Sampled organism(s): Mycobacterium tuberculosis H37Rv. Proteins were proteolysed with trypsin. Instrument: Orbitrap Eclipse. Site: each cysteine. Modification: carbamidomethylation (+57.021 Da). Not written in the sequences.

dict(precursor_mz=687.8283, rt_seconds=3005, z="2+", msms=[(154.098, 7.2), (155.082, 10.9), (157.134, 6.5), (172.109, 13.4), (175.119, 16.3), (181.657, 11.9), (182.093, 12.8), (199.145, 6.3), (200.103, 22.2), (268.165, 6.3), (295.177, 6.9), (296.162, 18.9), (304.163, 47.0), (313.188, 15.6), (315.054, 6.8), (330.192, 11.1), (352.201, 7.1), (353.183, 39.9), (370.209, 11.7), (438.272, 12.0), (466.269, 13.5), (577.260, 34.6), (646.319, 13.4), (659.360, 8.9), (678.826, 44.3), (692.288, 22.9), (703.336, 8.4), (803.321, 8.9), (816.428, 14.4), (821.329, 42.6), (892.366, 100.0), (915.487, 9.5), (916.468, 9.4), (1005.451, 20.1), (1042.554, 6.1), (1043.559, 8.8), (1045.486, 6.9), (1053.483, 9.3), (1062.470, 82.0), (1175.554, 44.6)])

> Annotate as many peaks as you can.
y1 = 175.119 | y2 = 304.163 | y5 = 577.260 | y6 = 692.288 | y7 = 821.329 | y8 = 892.366 | y9 = 1005.451 | y10 = 1062.470 | y11 = 1175.554 | b2 = 200.103 | b3 = 313.188 | b4 = 370.209 | y7-H2O = 803.321 | b2-H2O = 182.093 | b3-H2O = 295.177 | b3-NH3 = 296.162 | b4-H2O = 352.201 | b4-NH3 = 353.183 | b5-NH3 = 466.269 | b11-H2O = 1053.483 | a2 = 172.109 | parent-H2O(2+) = 678.826

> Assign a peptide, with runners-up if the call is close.
#1 QALGLAEDGTDER - confident, 99%

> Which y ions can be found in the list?
y1, y2, y5, y6, y7, y8, y9, y10 and y11.

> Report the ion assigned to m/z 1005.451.
m/z 1005.451 represents y9, namely the last 9 residues (LAEDGTDER), charge 1+.